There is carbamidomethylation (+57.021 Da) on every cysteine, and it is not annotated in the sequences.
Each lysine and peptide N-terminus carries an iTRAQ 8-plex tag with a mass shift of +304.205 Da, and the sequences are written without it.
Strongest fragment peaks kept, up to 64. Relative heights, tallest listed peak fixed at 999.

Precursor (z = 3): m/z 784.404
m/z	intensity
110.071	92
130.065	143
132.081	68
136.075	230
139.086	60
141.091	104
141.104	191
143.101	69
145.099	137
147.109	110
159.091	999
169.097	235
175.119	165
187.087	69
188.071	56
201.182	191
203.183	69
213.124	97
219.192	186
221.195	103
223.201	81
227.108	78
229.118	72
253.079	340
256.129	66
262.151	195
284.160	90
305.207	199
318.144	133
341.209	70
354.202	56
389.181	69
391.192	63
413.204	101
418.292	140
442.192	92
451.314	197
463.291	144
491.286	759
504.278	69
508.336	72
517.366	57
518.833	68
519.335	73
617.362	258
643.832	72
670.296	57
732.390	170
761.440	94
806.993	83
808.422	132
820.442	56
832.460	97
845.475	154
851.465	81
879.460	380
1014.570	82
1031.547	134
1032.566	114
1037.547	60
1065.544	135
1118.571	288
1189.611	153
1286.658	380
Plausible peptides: {"WPYGAWPASGEIDILESR": "very high, 99%"}
Calculated monoisotopic mass: 2350.1901 Da; Share of listed intensity explained: 60%; Cleavages seen: 14 of 17; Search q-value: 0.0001; Neutral mass: 2350.190 Da; Order not shown by the fragments: P2-G4, G10-E11
Identified fragments: 136.075: Y immonium; 141.104: internal-PA-CO; 159.091: W immonium; 169.097: internal-PA; 175.119: y1; 229.118: internal-ID; 256.129: internal-PAS; 262.151: y2; 318.144: internal-PYG; 389.181: internal-PYGA; 391.192: y3; 442.192: internal-PASGE; 463.291: a1; 491.286: b1; 504.278: y4; 617.362: y5; 643.832: y12++; 732.390: y6; 808.422: b4; 845.475: y7; 879.460: b5; 1031.547: y9; 1037.547: a6; 1065.544: b6; 1118.571: y10; 1189.611: y11; 1286.658: y12

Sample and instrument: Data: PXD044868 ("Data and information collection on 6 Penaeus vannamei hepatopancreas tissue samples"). The sample originates from Penaeus vannamei. Digestion enzyme: trypsin. Instrument: Q Exactive HF.